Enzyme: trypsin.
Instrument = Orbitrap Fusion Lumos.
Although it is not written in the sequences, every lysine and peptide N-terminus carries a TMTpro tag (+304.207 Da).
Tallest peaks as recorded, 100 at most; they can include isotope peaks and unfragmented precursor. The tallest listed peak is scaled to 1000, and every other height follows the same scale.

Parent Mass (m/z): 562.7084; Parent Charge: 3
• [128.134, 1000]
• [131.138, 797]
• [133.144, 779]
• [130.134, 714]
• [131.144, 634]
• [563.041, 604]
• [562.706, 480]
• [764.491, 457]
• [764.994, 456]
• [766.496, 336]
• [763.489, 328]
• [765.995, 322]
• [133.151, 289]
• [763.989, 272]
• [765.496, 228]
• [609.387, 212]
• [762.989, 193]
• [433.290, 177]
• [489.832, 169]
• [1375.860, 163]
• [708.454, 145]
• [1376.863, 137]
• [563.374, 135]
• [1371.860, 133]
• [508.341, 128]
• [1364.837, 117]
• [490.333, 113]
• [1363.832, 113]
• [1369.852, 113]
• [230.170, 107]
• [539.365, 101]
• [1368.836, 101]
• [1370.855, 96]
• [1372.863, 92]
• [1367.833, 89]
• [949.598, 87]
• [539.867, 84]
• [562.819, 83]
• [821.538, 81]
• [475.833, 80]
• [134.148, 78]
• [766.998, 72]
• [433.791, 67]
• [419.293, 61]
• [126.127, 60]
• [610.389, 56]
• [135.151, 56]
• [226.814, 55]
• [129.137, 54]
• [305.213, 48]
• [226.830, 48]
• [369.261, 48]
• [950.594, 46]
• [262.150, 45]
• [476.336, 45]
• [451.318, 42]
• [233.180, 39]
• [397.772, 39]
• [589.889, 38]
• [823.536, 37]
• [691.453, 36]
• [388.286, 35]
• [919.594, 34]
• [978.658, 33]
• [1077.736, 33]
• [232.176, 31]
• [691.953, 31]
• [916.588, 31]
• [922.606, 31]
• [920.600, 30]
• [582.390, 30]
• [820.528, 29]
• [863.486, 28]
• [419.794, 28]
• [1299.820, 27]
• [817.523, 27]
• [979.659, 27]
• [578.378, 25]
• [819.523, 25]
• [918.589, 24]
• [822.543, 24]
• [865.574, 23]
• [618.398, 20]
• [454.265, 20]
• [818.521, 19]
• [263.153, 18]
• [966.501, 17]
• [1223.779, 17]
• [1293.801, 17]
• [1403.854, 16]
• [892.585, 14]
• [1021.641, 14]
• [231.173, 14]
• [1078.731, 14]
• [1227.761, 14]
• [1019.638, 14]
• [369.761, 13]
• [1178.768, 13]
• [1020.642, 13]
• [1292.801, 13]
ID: KGAIVTGK - 99%
PTMs: only the fixed ones | Elemental formula: C58[13C]21H139N13[15N]6O19 | Monoisotopic mass: 1685.1021 Da | Share of listed intensity explained: 59% | Cleavages seen: 7 of 7 | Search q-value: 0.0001 | Observed mass: 1685.103 Da | Order not shown by the fragments: none
Labelled peaks:
451.32,y1
508.34,y2
609.39,y3
708.45,y4
821.54,y5
892.59,y6
949.60,y7
369.26,b1²⁺
397.77,b2²⁺
865.57,b3
433.29,b3²⁺
978.66,b4
489.83,b4²⁺
539.37,b5²⁺
1178.77,b6
589.89,b6²⁺
618.40,b7²⁺
490.33,y2-H2O
562.71,parent³⁺
305.21,whole tag
126.13,reporter
128.13,reporter
129.14,reporter
130.13,reporter
131.14,reporter
131.14,reporter
133.14,reporter
133.15,reporter
134.15,reporter
135.15,reporter
369.76,b1²⁺ M+1
433.79,b3²⁺ M+1
539.87,b5²⁺ M+1
563.04,parent³⁺ M+1
563.37,parent³⁺ M+2
610.39,y3 M+1
822.54,y5 M+1
950.59,y7 M+1
979.66,b4 M+1